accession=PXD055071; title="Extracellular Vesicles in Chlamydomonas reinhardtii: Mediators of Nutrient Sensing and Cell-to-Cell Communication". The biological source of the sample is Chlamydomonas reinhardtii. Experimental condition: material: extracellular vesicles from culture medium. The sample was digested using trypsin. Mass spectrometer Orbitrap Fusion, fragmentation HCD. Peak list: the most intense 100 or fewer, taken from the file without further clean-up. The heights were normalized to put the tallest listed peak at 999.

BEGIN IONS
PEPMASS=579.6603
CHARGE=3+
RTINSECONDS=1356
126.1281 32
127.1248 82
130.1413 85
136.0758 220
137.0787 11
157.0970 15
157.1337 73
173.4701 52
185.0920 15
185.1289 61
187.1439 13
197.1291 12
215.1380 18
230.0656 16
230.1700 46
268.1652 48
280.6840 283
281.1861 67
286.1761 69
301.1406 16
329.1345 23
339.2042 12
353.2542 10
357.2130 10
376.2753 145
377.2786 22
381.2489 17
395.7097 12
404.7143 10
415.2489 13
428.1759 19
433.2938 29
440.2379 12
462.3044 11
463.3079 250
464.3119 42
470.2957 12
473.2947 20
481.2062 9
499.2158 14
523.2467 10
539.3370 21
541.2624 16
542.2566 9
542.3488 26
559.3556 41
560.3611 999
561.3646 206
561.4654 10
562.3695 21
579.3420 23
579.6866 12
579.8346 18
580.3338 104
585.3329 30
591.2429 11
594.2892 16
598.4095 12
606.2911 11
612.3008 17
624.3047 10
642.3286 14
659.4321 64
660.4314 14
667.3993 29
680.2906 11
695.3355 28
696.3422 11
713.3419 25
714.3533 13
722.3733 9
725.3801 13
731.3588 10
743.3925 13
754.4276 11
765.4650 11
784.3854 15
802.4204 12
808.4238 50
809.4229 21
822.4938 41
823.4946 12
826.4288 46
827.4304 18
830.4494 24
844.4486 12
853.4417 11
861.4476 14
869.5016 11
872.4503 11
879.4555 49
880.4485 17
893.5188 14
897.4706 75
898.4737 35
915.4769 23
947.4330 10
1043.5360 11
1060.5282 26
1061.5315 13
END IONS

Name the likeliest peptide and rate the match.
ALTLADGTTAYVPSK[TMT6plex]
Confidence: confident
Runners-up: none

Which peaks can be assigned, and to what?
126.1281 [reporter ion]; 127.1248 [reporter ion]; 130.1413 [reporter ion]; 136.0758 [immonium Y]; 137.0787 [immonium Y isotope]; 157.0970 [int. PS-CO]; 157.1337 [a2]; 185.0920 [int. PS]; 185.1289 [b2]; 187.1439 [int. LT-CO]; 197.1291 [int. VP]; 215.1380 [int. LT]; 230.1700 [cleaved tag]; 268.1652 [b3-H2O]; 280.6840 [y3 2+]; 281.1861 [y3 2+ isotope]; 286.1761 [b3]; 376.2753 [y1]; 377.2786 [y1 isotope]; 381.2489 [b4-H2O]; 463.3079 [y2]; 464.3119 [y2 isotope]; 470.2957 [b5]; 542.3488 [y3-H2O]; 560.3611 [y3]; 561.3646 [y3 isotope]; 562.3695 [y3 2nd isotope]; 659.4321 [y4]; 660.4314 [y4 isotope]; 725.3801 [b8-H2O]; 743.3925 [b8]; 822.4938 [y5]; 823.4946 [y5 isotope]; 826.4288 [b9-H2O]; 827.4304 [b9-H2O isotope]; 844.4486 [b9]; 897.4706 [b10-H2O]; 898.4737 [b10-H2O isotope]; 915.4769 [b10]; 1060.5282 [b11-H2O]; 1061.5315 [b11-H2O isotope]

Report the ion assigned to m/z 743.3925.
The peak at m/z 743.3925 is b8: the first 8 residues (ALTLADGT), charge 1+.

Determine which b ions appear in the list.
b2, b3, b5, b8, b9 and b10.

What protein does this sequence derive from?
Uncharacterized protein (CHLRE_18g750047v5, A0A2K3CNK7), residues 3991 to 4005; number of other genes with the same peptide: 3.

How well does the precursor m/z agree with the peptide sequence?
Error in ppm: +1.8 (calculated m/z 579.6592).